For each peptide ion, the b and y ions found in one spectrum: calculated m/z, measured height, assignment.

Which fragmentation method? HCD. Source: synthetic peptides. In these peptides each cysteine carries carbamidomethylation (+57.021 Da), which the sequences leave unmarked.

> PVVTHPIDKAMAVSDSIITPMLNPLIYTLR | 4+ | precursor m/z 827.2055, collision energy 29
175.12: 5 "y1" | 197.13: 9 "b2" | 288.20: 2 "y2" | 296.20: 5 "b3" | 389.25: 7 "y3" | 397.24: 4 "b4" |
438.27: 33 "y7 2+" | 495.29: 4 "y8 2+" | 529.80: 2 "b10 2+" | 534.30: 14 "b5" | 550.28: 9 "b16 3+" | 552.31: 30 "y4" |
587.98: 3 "b17 3+" | 595.32: 3 "b11 2+" | 625.67: 2 "b18 3+" | 630.84: 6 "b12 2+" | 631.36: 6 "b6" | 659.36: 13 "b19 3+" |
665.40: 27 "y5" | 665.88: 37 "y11 2+" | 680.38: 13 "b13 2+" | 691.71: 4 "b20 3+" | 716.41: 11 "y12 2+" | 723.89: 3 "b14 2+" |
735.39: 1 "b21 3+" | 744.44: 4 "b7" | 778.48: 12 "y6" | 781.41: 13 "b15 2+" | 824.92: 34 "b16 2+" | 859.47: 10 "b8" |
875.53: 100 "y7" | 881.46: 34 "b17 2+" | 930.52: 3 "y16 2+" | 938.01: 21 "b18 2+" | 970.53: 2 "y26 3+" | 987.56: 3 "b9" |
988.53: 32 "b19 2+" | 989.58: 59 "y8" | 1023.57: 2 "y18 2+" | 1037.06: 3 "b20 2+" | 1058.60: 4 "b10" | 1102.66: 19 "y9" |
1159.12: 2 "b22 2+" | 1160.13: 3 "y21 2+" | 1189.64: 4 "b11" | 1216.14: 4 "b23 2+" | 1233.70: 5 "y10" | 1260.68: 4 "b12" |
1330.76: 38 "y11" | 1359.75: 5 "b13" | 1431.80: 7 "y12"

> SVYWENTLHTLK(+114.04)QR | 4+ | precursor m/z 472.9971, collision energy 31
175.12: 18 "y1" | 187.11: 44 "b2" | 303.18: 13 "y2" | 448.76: 33 "y6 2+" | 505.30: 10 "y7 2+" | 513.94: 5 "y11 3+" |
545.32: 18 "y3" | 555.82: 20 "y8 2+" | 568.29: 5 "y12 3+" | 612.84: 41 "y9 2+" | 658.40: 20 "y4" | 677.37: 100 "y10 2+" |
759.45: 41 "y5" | 770.40: 53 "y11 2+" | 896.51: 27 "y6"

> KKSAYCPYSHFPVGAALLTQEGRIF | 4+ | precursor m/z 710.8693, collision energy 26
129.10: 12 "b2 2+" | 166.09: 16 "y1" | 257.20: 2 "b2" | 279.17: 4 "y2" | 375.20: 4 "y6 2+" | 425.72: 13 "y7 2+" |
435.27: 3 "y3" | 482.27: 4 "y8 2+" | 492.29: 28 "y4" | 541.60: 2 "b14 3+" | 565.28: 7 "b15 3+" | 578.33: 2 "b5" |
588.96: 11 "b16 3+" | 611.79: 4 "b10 2+" | 621.34: 31 "y5" | 626.65: 5 "b17 3+" | 685.32: 16 "b11 2+" | 698.03: 8 "b19 3+" |
738.36: 3 "b6" | 749.39: 31 "y6" | 783.38: 5 "b13 2+" | 811.89: 8 "b14 2+" | 847.41: 33 "b15 2+" | 850.44: 51 "y7" |
854.77: 17 "b23 3+" | 882.93: 100 "b16 2+" | 892.46: 10 "b24 3+" | 939.47: 89 "b17 2+" | 963.53: 14 "y8" | 996.01: 24 "b18 2+" |
1046.54: 5 "b19 2+" | 1076.61: 3 "y9"

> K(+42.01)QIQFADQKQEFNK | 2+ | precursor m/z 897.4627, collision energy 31
147.11: 4 "y1" | 261.16: 13 "y2" | 299.17: 100 "b2" | 408.22: 13 "y3" | 412.26: 34 "b3" | 537.27: 14 "y4" |
540.31: 12 "b4" | 665.33: 11 "y5" | 687.38: 7 "b5" | 748.38: 11 "y12 2+" | 793.42: 14 "y6" | 812.41: 7 "y13 2+" |
873.45: 3 "b7" | 921.48: 18 "y7" | 1036.51: 15 "y8" | 1107.54: 29 "y9" | 1254.61: 33 "y10" | 1382.67: 23 "y11" |
1495.75: 19 "y12"

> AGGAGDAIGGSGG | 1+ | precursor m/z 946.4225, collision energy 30
186.09: 8 "b3" | 257.12: 10 "b4" | 314.15: 7 "b5" | 334.14: 15 "y5" | 429.17: 39 "b6" | 447.22: 28 "y6" |
500.21: 100 "b7" | 518.26: 13 "y7" | 613.29: 45 "b8" | 670.32: 8 "b9" | 727.34: 6 "b10" | 814.37: 7 "b11" |
818.36: 7 "y11"

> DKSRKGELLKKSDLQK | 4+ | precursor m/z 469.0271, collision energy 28
147.11: 41 "y1" | 244.13: 9 "b2" | 308.18: 14 "b5 2+" | 359.71: 32 "y6 2+" | 385.90: 5 "b10 3+" | 388.26: 18 "y3" |
401.21: 9 "b7 2+" | 428.60: 64 "b11 3+" | 457.61: 9 "b12 3+" | 495.95: 36 "b13 3+" | 514.30: 27 "b9 2+" | 533.65: 23 "b14 3+" |
536.84: 9 "y9 2+" | 543.99: 100 "y14 3+" | 576.33: 55 "b15 3+" | 578.35: 32 "b10 2+" | 586.69: 9 "y15 3+" | 590.31: 50 "y5" |
718.41: 14 "y6"

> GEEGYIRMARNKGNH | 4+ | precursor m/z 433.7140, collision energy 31
156.08: 37 "y1" | 187.07: 26 "b2" | 316.11: 1 "b3" | 327.14: 2 "y3" | 361.86: 3 "y9 3+" | 398.71: 2 "y7 2+" |
399.55: 11 "y10 3+" | 453.91: 5 "y11 3+" | 464.23: 4 "y8 2+" | 472.91: 62 "y12 3+" | 515.93: 100 "y13 3+" | 558.94: 2 "y14 3+" |
569.28: 1 "y5" | 582.28: 1 "b10 2+" | 598.83: 13 "y10 2+" | 708.87: 1 "y12 2+"

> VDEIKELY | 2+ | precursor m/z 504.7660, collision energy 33
182.08: 100 "y1" | 215.10: 55 "b2" | 295.17: 5 "y2" | 344.15: 24 "b3" | 424.21: 2 "y3" | 457.23: 6 "b4" |
552.30: 42 "y4" | 665.39: 19 "y5" | 714.37: 22 "b6" | 794.43: 17 "y6" | 827.45: 10 "b7" | 909.46: 39 "y7"

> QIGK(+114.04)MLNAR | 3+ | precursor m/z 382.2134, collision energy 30
175.12: 24 "y1" | 237.15: 2 "y4 2+" | 242.15: 3 "b2" | 246.16: 21 "y2" | 299.17: 5 "b3" | 360.20: 100 "y3" |
423.73: 4 "y6 2+" | 450.24: 1 "b7 2+" | 452.25: 2 "y7 2+" | 473.28: 78 "y4" | 604.32: 53 "y5" | 846.46: 3 "y6" |
903.48: 1 "y7"

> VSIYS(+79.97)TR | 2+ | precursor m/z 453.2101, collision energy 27
175.12: 15 "y1" | 187.11: 69 "b2" | 276.17: 24 "y2" | 300.19: 2 "b3" | 303.62: 3 "y4 2+" | 360.16: 26 "y5 2+" |
403.68: 4 "y6 2+" | 443.16: 20 "y3" | 606.23: 42 "y4" | 719.31: 57 "y5" | 806.34: 100 "y6"

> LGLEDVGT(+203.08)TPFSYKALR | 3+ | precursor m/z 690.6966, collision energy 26
171.11: 17 "b2" | 175.12: 13 "y1" | 284.20: 39 "b3" | 413.24: 38 "b4" | 491.28: 13 "y8 2+" | 528.27: 53 "b5" |
541.80: 12 "y9 2+" | 627.33: 45 "b6" | 684.36: 12 "b7" | 722.38: 39 "y11 2+" | 771.91: 12 "y12 2+" | 829.43: 45 "y13 2+" |
893.95: 45 "y14 2+" | 979.00: 18 "y16 2+" | 981.55: 100 "y8" | 1082.60: 28 "y9"

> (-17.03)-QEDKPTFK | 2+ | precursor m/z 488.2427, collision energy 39
147.11: 85 "y1" | 241.08: 23 "b2" | 246.64: 1 "y4 2+" | 294.18: 79 "y2" | 310.69: 6 "y5 2+" | 356.11: 5 "b3" |
368.21: 5 "y6 2+" | 395.23: 33 "y3" | 484.20: 11 "b4" | 492.28: 100 "y4" | 581.26: 8 "b5" | 620.38: 10 "y5" |
682.30: 11 "b6" | 735.40: 6 "y6" | 829.37: 2 "b7"